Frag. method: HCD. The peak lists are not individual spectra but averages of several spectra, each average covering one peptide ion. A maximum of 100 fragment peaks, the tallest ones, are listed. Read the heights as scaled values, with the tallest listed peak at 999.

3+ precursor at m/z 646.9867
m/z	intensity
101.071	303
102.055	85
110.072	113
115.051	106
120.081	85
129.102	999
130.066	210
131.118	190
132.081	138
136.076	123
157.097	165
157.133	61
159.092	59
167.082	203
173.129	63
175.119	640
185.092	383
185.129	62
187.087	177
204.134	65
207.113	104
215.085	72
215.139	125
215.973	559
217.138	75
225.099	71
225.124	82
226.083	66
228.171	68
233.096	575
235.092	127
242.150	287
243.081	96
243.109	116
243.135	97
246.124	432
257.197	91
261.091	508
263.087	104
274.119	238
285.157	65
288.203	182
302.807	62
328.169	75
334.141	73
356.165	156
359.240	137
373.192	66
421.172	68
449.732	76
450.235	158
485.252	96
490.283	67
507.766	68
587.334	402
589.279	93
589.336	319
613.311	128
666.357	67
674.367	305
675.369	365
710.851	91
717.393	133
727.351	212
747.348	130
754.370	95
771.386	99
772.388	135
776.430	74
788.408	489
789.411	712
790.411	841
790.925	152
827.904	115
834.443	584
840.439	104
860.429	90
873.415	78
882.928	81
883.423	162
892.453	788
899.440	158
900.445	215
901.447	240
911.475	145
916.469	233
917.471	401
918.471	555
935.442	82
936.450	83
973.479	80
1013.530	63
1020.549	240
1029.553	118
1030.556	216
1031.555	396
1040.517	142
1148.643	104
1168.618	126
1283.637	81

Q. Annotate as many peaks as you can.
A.
m/z 175.119: y1
m/z 485.252: y3
m/z 613.311: y4
m/z 727.351: y5
m/z 840.439: y6
m/z 911.475: y7
m/z 1040.517: y8
m/z 1168.618: y9
m/z 1283.637: y10
m/z 710.851: y11 2+
m/z 754.370: y12 2+
m/z 827.904: y13 2+
m/z 157.097: b2
m/z 285.157: b3
m/z 899.440: b8
m/z 882.928: b15 2+
m/z 883.423: y14-NH3 2+
m/z 129.102: a2
m/z 101.071: imm(Q)
m/z 102.055: imm(E)
m/z 110.072: imm(H)
m/z 120.081: imm(F)
m/z 136.076: imm(Y)

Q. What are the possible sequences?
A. GVQFSHDKEALNQYFR
Match probability: 0.99